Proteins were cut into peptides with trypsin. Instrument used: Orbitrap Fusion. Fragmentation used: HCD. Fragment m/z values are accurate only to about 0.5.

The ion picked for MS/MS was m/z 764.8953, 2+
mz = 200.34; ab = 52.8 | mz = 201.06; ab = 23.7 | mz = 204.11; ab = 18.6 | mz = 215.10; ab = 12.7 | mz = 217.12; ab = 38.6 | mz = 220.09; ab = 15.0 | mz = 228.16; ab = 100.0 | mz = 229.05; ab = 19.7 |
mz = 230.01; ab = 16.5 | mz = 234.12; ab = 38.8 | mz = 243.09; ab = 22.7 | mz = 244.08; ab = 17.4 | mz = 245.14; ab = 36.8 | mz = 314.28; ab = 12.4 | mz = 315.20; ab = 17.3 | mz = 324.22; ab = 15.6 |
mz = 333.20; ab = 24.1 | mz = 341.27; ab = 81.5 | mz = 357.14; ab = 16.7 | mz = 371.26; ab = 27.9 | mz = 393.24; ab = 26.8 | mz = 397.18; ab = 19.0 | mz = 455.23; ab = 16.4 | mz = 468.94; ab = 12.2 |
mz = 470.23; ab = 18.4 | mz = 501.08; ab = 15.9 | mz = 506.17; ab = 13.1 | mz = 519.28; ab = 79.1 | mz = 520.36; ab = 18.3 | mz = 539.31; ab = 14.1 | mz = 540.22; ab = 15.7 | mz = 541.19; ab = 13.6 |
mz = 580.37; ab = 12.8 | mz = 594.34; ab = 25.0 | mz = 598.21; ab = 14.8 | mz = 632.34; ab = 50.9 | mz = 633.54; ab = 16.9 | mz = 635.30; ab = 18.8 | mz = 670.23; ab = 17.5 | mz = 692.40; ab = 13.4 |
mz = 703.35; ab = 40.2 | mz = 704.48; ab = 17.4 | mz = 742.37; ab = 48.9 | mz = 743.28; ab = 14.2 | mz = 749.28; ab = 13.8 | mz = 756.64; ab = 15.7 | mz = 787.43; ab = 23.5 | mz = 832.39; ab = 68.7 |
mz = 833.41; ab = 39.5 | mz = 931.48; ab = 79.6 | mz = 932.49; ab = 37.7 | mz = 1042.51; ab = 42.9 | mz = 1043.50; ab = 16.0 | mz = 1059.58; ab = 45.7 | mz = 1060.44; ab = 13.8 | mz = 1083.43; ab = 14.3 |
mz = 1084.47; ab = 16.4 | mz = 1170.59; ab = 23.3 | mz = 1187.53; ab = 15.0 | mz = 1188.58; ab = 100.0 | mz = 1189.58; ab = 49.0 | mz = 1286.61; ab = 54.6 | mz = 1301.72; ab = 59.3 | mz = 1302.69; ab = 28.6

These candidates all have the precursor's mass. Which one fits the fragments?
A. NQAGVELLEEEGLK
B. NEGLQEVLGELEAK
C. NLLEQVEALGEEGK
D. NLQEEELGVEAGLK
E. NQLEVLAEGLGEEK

C: NLLEQVEALGEEGK.

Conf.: 0.99
What each peak is:
m/z 204.11: y2
m/z 228.16: b2
m/z 315.20: y3-H2O
m/z 324.22: b3-NH3
m/z 333.20: y3
m/z 341.27: b3
m/z 470.23: b4
m/z 519.28: y5
m/z 520.36: y5 isotope
m/z 580.37: b5-H2O
m/z 598.21: b5
m/z 632.34: y6
m/z 633.54: y6 isotope
m/z 703.35: y7
m/z 704.48: y7 isotope
m/z 832.39: y8
m/z 833.41: y8 isotope
m/z 931.48: y9
m/z 932.49: y9 isotope
m/z 1059.58: y10
m/z 1060.44: y10 isotope
m/z 1170.59: y11-H2O
m/z 1188.58: y11
m/z 1189.58: y11 isotope
m/z 1301.72: y12
m/z 1302.69: y12 isotope